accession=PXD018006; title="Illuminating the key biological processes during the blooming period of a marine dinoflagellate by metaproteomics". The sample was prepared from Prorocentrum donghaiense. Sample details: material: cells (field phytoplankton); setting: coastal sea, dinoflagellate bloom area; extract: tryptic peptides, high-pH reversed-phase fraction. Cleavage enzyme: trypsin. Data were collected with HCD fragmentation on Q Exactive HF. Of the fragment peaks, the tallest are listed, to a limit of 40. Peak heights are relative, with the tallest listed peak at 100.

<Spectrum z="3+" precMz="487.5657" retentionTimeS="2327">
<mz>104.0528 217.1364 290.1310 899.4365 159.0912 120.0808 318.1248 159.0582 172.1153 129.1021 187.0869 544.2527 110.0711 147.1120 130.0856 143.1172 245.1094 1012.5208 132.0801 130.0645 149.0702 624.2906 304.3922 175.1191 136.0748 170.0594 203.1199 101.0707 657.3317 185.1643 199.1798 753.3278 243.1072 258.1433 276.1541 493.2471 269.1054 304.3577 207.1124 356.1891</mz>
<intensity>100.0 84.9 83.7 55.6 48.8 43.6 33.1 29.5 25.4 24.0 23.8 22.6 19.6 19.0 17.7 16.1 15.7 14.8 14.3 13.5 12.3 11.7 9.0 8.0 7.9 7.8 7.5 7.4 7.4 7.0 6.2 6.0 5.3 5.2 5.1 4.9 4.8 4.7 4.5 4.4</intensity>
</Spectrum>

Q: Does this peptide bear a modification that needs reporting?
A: No modification to report.

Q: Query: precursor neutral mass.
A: Computed: 1459.675 Da. Method: (m/z − 1.00728) × 3.

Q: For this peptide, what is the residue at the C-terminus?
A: Lysine (K)

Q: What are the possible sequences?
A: MWMIGGQIHMEK (secure, 99%)

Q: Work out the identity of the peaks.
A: 101.07 is imm. Q, 104.05 is imm. M, 110.07 is imm. H, 129.10 is y1-H2O, 130.09 is y1-NH3, 147.11 is y1, 159.09 is imm. W, 243.11 is int GGQ, 258.14 is y2-H2O, 269.11 is int HM, 276.15 is y2, 290.13 is a2, 318.12 is b2, 356.19 is int IGGQ, 544.25 is y4, 657.33 is y5, 899.44 is y8, 1012.52 is y9